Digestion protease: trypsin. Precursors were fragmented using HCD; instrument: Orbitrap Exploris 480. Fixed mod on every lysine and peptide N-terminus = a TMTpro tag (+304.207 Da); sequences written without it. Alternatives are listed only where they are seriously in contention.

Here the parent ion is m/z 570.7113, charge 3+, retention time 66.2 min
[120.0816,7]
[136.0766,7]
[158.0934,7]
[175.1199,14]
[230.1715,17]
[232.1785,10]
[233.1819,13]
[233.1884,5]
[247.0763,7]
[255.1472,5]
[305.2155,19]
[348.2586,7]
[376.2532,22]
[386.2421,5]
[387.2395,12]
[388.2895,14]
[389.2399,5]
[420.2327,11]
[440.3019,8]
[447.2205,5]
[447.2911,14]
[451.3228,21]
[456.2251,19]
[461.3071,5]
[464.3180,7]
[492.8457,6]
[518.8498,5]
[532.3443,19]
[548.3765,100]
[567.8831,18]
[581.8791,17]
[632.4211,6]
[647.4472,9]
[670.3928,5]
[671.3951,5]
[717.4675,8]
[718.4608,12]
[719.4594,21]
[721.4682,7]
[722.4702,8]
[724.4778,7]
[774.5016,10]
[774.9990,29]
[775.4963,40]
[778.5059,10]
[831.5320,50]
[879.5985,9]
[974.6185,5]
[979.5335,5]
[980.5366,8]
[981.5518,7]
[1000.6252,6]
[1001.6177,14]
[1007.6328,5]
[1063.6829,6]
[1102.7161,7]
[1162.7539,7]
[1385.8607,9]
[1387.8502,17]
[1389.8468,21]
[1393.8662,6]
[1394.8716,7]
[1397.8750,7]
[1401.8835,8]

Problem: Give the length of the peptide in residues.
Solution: 8 residues in total.

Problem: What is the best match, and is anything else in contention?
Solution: AAKPSVPK 0.99

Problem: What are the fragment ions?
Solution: intact tag = 305.2155; a1+ = 348.2586; b1+ = 376.2532; b3++ = 440.3019; b2+ = 447.2911; y1+ = 451.3228; b5++ = 532.3443; y2+ = 548.3765; b6++ = 581.8791; y6++ = 632.4211; y3+ = 647.4472; y5+ = 831.5320; b3+ = 879.5985; b5+ = 1063.6829; b6+ = 1162.7539

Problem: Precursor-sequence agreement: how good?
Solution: Theory gives m/z 570.7080; the error is then +5.8 ppm.

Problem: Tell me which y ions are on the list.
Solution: y1, y2, y3, y5 and y6.

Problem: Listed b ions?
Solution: b1, b2, b3, b5 and b6.